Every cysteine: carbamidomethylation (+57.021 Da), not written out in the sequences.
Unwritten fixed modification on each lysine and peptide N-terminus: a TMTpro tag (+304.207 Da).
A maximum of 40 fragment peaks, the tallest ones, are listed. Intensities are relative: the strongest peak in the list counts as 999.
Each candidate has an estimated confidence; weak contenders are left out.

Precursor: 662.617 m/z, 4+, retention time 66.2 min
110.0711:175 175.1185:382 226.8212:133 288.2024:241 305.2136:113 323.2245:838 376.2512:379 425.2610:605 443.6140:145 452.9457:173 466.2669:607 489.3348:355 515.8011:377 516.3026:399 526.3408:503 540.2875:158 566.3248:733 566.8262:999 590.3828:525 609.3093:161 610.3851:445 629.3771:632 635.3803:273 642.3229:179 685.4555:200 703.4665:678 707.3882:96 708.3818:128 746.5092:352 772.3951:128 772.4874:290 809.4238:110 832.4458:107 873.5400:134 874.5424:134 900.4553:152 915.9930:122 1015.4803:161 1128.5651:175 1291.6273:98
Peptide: SQVKPAHYLDQSLFYSR
Certainty: 99%
Not ruled out: none in contention
Modified residues: only the fixed ones
Intensity explained: 20%
Bond coverage: 8 of 16
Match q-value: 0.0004
Protein match: YusX protein (yusX, Q6MHE7)
Position in protein: 254-270
Measured neutral mass: 2646.439 Da
Annotation:
175.12: y(1) +R
772.40: y(6)
900.46: y(7) +Q
1015.48: y(8) +D
1128.57: y(9) +L
1291.63: y(10) +Y
526.34: b(4)(2+)
610.39: b(6)(2+) +PA
452.95: b(7)(3+) +H
110.07: imm. H
305.21: tag ion

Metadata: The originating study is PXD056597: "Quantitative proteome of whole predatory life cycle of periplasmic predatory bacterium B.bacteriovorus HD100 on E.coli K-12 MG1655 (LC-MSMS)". Material from Bdellovibrio bacteriovorus HD100 was analysed. Protease for the digest: trypsin. Instrument for these spectra: Orbitrap Fusion Lumos.